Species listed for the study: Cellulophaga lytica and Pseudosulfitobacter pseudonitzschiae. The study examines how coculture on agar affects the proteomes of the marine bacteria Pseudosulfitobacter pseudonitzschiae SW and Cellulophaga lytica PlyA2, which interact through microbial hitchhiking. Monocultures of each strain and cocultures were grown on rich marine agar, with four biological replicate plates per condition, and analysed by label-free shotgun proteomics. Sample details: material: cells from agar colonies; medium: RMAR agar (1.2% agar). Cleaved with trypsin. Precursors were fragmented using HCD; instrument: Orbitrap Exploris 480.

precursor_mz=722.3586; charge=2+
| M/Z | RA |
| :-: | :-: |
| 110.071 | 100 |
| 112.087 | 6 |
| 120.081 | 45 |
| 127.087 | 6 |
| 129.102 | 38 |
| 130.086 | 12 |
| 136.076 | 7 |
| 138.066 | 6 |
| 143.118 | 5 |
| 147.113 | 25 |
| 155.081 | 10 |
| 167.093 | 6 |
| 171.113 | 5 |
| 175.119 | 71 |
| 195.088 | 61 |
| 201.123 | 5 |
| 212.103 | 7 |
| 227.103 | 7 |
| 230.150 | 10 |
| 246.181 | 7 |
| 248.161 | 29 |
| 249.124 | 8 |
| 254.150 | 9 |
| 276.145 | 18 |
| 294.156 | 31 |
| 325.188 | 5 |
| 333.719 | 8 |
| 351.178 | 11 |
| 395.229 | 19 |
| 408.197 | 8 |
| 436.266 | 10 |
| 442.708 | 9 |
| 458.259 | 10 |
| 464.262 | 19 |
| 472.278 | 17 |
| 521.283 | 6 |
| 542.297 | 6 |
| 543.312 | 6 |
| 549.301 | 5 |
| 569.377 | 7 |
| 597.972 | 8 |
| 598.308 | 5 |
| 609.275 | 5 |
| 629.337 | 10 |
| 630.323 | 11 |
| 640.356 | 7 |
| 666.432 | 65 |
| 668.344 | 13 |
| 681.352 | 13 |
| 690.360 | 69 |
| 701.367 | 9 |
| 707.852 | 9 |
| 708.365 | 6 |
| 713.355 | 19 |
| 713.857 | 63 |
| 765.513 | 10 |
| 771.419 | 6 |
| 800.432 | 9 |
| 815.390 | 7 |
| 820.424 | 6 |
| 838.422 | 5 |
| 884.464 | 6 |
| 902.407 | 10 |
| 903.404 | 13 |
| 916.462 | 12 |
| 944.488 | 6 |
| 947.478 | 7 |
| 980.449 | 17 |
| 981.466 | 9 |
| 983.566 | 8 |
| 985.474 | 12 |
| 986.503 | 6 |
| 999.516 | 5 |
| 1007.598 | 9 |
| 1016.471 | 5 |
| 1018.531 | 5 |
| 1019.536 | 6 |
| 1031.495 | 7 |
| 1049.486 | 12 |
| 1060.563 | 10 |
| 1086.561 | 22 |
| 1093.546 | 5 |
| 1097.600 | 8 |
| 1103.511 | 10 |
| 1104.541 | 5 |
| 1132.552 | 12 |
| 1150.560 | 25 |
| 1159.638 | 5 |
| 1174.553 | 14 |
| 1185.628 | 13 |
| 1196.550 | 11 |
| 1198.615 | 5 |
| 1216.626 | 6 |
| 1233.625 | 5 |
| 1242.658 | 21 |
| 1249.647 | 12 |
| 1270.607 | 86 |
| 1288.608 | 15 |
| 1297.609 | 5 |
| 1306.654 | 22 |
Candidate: HGVGLGFM(+15.99)SFFTK
ID confidence: 99%
Modifications: oxidation on M8
Formula: C68H98N16O17S
Mass error: +0.7 ppm
Intensity explained: 52%
Backbone bonds with an ion: 12 of 12
Protein match: Dihydrolipoyllysine-residue succinyltransferase component of 2-oxoglutarate dehydrogenase complex (Celly_1821, F0RC10)
Measured neutral mass: 1442.703 Da
Fragment ions: H immonium = 110.071, F immonium = 120.081, y1-H2O = 129.102, y1-NH3 = 130.086, internal-GL-CO = 143.118, y1 = 147.113, a2 = 167.093, internal-GL = 171.113, b2 = 195.088, y2-H2O = 230.150, y2 = 248.161, internal-FT = 249.124, b3-H2O = 276.145, b3 = 294.156, b4 = 351.178, y3 = 395.229, b8(2+) = 408.197, a5 = 436.266, b9-H2O(2+) = 442.708, b5 = 464.262, b6 = 521.283, y4 = 542.297, y5 = 629.337, a7 = 640.356, b7 = 668.344, p-CH4SO(2+) = 690.360, p-H2O(2+) = 713.355, b8 = 815.390, b9-CH4SO = 838.422, y8-CH4SO = 916.462, y8 = 980.449, b10 = 1049.486, y10-CH4SO = 1086.561, y9 = 1093.546, y10-H2O = 1132.552, y10 = 1150.560, y11-CH4SO = 1185.628, b11 = 1196.550, y12-CH4SO = 1242.658, b12 = 1297.609, y12 = 1306.654